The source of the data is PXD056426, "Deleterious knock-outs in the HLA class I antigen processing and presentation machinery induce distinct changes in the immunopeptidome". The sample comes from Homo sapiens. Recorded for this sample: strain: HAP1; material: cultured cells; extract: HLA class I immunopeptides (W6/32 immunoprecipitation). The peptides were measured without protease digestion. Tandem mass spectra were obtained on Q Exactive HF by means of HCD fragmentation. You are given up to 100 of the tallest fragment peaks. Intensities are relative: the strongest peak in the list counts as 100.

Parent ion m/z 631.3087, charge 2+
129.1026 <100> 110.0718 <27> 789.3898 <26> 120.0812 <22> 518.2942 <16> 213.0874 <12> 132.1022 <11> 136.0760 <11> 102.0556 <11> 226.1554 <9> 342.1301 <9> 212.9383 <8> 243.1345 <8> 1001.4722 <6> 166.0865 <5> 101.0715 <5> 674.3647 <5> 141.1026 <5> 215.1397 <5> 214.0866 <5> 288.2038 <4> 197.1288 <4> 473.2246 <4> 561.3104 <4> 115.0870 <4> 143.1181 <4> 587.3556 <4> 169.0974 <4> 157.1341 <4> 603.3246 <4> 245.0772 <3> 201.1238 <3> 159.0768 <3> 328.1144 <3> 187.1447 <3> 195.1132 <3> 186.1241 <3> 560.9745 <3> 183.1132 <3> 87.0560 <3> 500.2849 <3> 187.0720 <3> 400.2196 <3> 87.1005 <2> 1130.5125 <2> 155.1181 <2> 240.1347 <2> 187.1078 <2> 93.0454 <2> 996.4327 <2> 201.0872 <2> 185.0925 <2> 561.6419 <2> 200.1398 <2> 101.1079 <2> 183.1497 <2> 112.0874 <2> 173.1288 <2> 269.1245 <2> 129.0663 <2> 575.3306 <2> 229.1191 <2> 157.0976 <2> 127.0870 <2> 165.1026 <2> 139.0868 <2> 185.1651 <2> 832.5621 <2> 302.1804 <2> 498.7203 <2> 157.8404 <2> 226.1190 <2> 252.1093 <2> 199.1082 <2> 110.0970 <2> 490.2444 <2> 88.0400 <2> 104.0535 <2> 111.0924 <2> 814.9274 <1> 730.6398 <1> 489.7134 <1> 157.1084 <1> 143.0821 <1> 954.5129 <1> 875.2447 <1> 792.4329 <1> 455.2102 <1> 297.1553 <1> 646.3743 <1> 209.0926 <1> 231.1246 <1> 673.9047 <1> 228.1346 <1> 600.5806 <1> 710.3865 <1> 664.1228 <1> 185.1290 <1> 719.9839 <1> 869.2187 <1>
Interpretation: REFGIADPDEI
Est. probability: 0.99
Competing matches: none
Chemical formula: C55H84N14O20; Mass error: +3.3 ppm; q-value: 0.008; Measured neutral mass: 1260.603 Da; Residues the ladder does not order: R1-G4, P8-D9
Interpreted peaks: 132.1022 is y1, 473.2246 is y4, 490.2444 is b4, 603.3246 is b5, 674.3647 is b6, 789.3898 is b7, 1001.4722 is b9, 1130.5125 is b10, 243.1345 is y2-H2O, 455.2102 is y4-H2O, 269.1245 is b2-NH3, 575.3306 is a5, 88.0400 is D immonium, 102.0556 is E immonium, 112.0874 is R-NH3 immonium, 120.0812 is F immonium